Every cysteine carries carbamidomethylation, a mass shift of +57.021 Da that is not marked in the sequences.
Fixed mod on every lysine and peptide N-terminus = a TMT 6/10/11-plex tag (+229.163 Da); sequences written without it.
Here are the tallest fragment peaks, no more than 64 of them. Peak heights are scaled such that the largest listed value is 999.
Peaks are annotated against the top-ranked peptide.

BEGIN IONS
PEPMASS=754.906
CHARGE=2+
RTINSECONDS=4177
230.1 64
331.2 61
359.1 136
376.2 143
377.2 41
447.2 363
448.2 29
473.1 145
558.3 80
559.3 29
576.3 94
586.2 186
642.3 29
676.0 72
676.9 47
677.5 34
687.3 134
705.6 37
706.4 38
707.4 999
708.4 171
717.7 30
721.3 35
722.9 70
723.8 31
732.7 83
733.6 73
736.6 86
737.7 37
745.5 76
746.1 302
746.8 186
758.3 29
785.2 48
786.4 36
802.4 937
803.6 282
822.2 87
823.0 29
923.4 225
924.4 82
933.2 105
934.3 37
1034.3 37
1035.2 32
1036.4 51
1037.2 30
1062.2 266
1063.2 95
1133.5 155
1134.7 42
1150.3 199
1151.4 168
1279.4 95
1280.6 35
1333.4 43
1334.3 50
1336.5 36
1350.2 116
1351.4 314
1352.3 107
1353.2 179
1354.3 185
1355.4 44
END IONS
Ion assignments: y1 at 376.2 | y2 at 447.2 | y3 at 576.3 | y4 at 707.4 | y5 at 822.2 | y6 at 923.4 | y7 at 1036.4 | y8 at 1150.3 | b1 at 359.1 | b2 at 473.1 | b3 at 586.2 | b4 at 687.3 | b5 at 802.4 | b6 at 933.2 | b7 at 1062.2 | b8 at 1133.5 | b5-NH3 at 785.2 | a1 at 331.2 | precursor-H2O^2 at 746.1 | y1 13C at 377.2 | y2 13C at 448.2 | y4 13C at 708.4 | y6 13C at 924.4 | b6 13C at 934.3 | y7 13C at 1037.2 | b7 13C at 1063.2 | y8 13C at 1151.4
Top hit: ENLTDMEAK (high)
Modifications: only the fixed ones; Formula: C58[13C]8H111N13[15N]2O22S; Share of listed intensity explained: 65%; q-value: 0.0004; Taxon: Mus musculus; Measured neutral mass: 1507.797 Da; Order not shown by the fragments: none

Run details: Species in the dataset: Homo sapiens and Mus musculus. Proteolysis was carried out with trypsin. Ion dissociation was performed by CID. Fragment masses are of low resolution, good to about 0.5 m/z.